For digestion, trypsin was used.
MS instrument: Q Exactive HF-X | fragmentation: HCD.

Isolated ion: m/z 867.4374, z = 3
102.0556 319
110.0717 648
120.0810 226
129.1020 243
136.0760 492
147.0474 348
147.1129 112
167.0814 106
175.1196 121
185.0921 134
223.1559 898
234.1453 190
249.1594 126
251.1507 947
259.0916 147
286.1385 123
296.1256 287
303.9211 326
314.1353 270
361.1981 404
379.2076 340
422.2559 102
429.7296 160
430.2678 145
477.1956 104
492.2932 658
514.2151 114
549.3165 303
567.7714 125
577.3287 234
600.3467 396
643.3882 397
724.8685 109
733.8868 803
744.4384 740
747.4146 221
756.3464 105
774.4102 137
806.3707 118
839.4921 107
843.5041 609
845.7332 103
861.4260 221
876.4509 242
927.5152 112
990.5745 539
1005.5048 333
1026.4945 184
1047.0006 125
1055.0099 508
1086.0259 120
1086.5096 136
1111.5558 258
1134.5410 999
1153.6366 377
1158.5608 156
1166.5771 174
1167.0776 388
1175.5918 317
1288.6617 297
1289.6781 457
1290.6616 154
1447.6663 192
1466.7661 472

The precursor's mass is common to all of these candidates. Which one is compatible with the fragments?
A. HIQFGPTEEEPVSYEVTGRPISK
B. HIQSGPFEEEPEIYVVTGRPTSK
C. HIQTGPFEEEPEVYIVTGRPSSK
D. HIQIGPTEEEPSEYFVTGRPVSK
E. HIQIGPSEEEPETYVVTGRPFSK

HIQIGPTEEEPSEYFVTGRPVSK (D). Looking at matched b and y ions, we get 6 for A, 6 for B, 6 for C, 27 for D and 14 for E.

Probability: 0.99
Annotation: 147.1129 = y1; 234.1453 = y2; 430.2678 = y4; 643.3882 = y6; 744.4384 = y7; 843.5041 = y8; 422.2559 = y8++; 990.5745 = y9; 1153.6366 = y10; 577.3287 = y10++; 1466.7661 = y13; 733.8868 = y13++; 1026.4945 = y18++; 1055.0099 = y19++; 1111.5558 = y20++; 1175.5918 = y21++; 251.1507 = b2; 379.2076 = b3; 492.2932 = b4; 549.3165 = b5; 747.4146 = b7; 876.4509 = b8; 1005.5048 = b9; 1134.5410 = b10; 567.7714 = b10++; 1447.6663 = b13; 1086.0259 = b19++; 129.1020 = y1-H2O; 1166.5771 = y21-H2O++; 1167.0776 = y21-NH3++; 361.1981 = b3-H2O; 429.7296 = b8-H2O++; 223.1559 = a2; 861.4260 = precursor-H2O+++; 167.0814 = int. PS-H2O; 185.0921 = int. PS; 259.0916 = int. EE; 296.1256 = int. EPS-H2O; 314.1353 = int. EPS; 477.1956 = int. PSEY; 102.0556 = E immonium; 110.0717 = H immonium; 120.0810 = F immonium; 136.0760 = Y immonium